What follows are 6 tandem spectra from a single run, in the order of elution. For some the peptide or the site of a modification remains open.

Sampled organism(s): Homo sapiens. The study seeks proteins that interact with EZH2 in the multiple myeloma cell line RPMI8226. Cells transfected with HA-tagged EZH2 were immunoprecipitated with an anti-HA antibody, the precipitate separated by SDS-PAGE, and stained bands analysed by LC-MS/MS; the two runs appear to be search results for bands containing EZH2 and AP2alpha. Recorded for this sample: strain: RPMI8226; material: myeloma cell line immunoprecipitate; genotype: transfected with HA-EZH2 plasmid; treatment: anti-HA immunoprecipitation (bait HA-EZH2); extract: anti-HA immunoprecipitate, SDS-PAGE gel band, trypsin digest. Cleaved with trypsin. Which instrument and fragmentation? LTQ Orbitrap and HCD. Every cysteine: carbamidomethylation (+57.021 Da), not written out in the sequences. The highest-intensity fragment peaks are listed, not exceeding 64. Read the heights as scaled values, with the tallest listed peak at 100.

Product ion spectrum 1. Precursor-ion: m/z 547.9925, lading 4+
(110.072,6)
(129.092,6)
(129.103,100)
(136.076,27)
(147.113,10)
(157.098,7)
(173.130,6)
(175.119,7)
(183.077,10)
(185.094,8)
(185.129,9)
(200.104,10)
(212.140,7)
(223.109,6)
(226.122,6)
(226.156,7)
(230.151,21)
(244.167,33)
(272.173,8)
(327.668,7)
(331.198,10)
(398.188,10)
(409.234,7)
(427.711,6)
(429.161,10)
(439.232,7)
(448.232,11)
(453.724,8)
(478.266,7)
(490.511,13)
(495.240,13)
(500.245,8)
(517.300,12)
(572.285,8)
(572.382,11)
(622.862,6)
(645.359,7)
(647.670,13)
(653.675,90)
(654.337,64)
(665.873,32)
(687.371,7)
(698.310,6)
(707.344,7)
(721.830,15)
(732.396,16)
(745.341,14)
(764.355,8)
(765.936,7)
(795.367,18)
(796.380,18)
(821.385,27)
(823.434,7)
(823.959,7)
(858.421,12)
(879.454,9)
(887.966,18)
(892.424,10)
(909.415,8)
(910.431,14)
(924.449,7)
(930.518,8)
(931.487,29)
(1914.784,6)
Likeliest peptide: none found

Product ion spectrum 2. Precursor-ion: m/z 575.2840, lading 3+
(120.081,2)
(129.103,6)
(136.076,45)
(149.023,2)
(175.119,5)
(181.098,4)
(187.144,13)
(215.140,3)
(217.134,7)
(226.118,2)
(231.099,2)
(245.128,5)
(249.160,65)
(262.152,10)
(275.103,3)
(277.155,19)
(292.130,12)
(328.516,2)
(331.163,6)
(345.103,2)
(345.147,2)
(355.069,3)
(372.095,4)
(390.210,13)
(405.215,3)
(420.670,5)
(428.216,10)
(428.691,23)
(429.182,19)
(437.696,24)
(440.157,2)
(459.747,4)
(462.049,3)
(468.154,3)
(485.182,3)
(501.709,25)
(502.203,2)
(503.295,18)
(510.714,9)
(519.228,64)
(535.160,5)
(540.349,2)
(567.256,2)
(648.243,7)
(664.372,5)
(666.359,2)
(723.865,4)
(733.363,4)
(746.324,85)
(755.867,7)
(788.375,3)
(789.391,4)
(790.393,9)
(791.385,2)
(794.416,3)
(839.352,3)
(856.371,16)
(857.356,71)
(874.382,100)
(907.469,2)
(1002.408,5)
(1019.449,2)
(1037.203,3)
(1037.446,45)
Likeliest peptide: no peptide assigned

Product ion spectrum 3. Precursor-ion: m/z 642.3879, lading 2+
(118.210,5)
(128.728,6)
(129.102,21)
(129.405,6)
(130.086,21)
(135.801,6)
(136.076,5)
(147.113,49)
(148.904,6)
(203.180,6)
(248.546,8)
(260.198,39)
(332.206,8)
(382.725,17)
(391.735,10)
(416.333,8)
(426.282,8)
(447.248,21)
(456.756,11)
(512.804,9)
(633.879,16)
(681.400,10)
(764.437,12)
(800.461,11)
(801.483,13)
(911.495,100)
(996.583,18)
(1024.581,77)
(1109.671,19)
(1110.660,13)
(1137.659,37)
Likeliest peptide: RIGVPSATEIIK
ID confidence: 90%
Other candidates: none
Modifications: none
Calculated monoisotopic mass: 1282.7609 Da
Bonds covered: 6 of 11
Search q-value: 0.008
Taxon: Homo sapiens
Residues whose order the peaks leave open: R1-V4, P5-A7
Identified fragments: {"911.495": "b9", "1024.581": "b10", "147.113": "y1", "260.198": "y2", "1137.659": "b11", "447.248": "b9-H2O^2+", "129.102": "y1-H2O", "130.086": "y1-NH3", "1109.671": "y11-H2O", "996.583": "y10-H2O", "382.725": "b8-H2O^2+", "633.879": "p-NH3^2+", "764.437": "b8-H2O", "681.400": "b7", "391.735": "b8^2+", "426.282": "b4"}

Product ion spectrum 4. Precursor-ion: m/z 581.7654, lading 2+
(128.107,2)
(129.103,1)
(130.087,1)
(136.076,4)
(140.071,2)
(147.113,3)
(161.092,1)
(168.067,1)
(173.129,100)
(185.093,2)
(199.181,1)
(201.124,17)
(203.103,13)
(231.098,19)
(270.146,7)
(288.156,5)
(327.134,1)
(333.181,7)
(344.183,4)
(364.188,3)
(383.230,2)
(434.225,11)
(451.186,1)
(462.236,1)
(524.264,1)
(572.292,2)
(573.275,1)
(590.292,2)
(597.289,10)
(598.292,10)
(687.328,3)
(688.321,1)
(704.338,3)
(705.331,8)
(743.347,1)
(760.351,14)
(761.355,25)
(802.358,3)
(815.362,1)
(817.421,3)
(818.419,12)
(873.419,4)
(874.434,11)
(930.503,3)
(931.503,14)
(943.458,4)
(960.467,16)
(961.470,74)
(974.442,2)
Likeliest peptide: unknown
Several fragments fit a peptide of similar m/z: TEILNQEWK (2+), giving y1 147.113, b2 231.098, b3 344.183, y3 462.236, y4 590.292, y5 704.338, y6 817.421, y7 930.503

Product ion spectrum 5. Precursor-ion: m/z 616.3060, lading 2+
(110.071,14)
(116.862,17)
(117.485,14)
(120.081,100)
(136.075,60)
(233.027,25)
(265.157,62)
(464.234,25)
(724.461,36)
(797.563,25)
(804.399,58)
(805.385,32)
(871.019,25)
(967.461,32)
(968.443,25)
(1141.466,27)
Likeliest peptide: DKM[Oxidation]SALAAYFV
ID confidence: 35%
Other candidates: none
Identified fragments: {"120.081": "imm(F)", "265.157": "y2", "136.075": "imm(Y)", "804.399": "b8", "967.461": "b9"}

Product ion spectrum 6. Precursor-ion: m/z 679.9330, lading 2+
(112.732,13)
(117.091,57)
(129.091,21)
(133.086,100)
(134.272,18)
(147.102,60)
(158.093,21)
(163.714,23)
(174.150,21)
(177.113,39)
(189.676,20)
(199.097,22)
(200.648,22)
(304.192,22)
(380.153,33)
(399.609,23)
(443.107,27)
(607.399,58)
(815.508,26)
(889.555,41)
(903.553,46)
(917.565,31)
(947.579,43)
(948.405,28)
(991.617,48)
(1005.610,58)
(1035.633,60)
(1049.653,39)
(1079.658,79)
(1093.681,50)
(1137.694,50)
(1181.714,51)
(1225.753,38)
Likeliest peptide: no reliable match